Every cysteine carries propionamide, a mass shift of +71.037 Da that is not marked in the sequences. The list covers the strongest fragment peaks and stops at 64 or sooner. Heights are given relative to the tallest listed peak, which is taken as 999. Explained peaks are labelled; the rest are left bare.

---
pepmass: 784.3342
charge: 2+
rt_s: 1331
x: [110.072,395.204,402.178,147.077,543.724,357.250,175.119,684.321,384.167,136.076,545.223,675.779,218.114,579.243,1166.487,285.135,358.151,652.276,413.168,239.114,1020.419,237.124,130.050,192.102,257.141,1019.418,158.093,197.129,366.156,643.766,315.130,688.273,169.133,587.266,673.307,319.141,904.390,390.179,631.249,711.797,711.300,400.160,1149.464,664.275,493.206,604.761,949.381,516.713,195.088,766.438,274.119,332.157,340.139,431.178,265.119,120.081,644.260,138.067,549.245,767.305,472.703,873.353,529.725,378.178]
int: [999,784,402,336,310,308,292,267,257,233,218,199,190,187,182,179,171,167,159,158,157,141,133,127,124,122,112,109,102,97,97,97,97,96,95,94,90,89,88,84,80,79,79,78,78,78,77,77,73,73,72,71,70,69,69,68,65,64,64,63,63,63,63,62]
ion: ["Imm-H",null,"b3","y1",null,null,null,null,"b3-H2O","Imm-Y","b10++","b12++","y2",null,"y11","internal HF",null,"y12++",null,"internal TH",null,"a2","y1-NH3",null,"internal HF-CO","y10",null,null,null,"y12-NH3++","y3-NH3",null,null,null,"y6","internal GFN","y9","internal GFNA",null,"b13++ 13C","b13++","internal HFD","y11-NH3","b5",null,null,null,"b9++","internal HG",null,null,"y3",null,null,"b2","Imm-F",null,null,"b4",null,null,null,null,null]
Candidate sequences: {"YTHFDSGSHGFNAQ": "99%"}
Chemical formula: C69H90N20O23 | Matched intensity: 55% | Bonds covered: 10 of 13 | Observed mass: 1566.654 Da | Cleavage: one end was not made by the enzyme | Order not shown by the fragments: Y1-T2, S6-S8

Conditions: Proteins were subjected to digestion with trypsin. Acquisition instrument: Q Exactive.